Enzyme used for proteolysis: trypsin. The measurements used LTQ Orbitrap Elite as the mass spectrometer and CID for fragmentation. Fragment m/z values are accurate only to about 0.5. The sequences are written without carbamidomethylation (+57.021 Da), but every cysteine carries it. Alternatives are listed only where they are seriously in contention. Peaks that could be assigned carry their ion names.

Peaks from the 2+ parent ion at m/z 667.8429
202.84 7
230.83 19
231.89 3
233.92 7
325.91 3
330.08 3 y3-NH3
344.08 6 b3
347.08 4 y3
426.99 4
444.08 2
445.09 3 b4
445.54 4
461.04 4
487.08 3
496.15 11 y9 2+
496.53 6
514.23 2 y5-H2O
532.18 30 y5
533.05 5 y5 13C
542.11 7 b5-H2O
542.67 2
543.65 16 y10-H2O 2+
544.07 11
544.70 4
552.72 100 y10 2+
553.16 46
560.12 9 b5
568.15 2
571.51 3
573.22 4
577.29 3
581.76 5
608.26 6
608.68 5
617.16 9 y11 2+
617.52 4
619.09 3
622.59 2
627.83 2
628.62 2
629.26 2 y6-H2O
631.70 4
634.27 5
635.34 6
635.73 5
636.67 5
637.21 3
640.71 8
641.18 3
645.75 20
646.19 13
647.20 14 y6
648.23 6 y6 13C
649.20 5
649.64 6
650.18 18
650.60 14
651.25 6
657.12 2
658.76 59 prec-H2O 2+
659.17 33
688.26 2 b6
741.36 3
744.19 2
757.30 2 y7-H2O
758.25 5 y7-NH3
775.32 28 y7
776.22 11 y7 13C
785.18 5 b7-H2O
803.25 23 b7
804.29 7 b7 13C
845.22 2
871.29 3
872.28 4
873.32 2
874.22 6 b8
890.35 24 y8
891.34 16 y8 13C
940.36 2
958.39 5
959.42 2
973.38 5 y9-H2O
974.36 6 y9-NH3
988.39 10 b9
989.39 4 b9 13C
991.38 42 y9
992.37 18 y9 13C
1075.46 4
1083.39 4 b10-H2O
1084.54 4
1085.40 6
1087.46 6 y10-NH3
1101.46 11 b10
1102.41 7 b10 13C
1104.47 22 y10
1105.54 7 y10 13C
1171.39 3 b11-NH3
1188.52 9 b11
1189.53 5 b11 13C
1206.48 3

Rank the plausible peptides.
TELTDKDANLSK
Conf.: secure, 99%

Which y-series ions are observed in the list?
y3, y5, y6, y7, y8, y9, y10 and y11.

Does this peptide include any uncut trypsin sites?
1; cleavage was missed after K6.